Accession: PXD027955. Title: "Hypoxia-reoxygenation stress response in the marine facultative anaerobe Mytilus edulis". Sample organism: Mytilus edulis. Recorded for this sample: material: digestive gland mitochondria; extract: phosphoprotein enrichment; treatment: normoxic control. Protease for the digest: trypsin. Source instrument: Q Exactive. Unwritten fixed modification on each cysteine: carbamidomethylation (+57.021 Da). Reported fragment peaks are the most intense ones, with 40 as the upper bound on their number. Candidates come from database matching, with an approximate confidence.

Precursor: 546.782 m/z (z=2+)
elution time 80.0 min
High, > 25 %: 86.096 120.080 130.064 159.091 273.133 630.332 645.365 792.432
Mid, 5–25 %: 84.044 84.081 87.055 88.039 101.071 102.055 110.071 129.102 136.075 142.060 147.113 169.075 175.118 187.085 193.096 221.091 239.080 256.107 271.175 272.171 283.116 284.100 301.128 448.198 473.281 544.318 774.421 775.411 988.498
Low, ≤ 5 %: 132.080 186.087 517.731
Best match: NWFTAGQIR, probability 0.99
Modified residues: none; Molecular formula: C50H73N15O13; Share of listed intensity explained: 66%; Backbone bonds with an ion: 5 of 8; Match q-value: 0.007
Interpreted peaks: y(7)+ 792.432 | a(2)+ 273.133 | y(6)+ 645.365 | immonium W 159.091 | immonium F 120.080 | immonium L/I 86.096 | y(5)+ 544.318 | y(1)+ 175.118 | y(4)+ 473.281 | b(2)+ 301.128 | b(2)-NH3+ 284.100 | immonium Q-NH3 84.044 | b(3)+ 448.198 | y(7)-H2O+ 774.421 | y(2)-NH3+ 271.175 | b(2)-H2O+ 283.116 | immonium Q 101.071 | a(1)+ 87.055 | y(7)-NH3+ 775.411 | internal GQ 186.087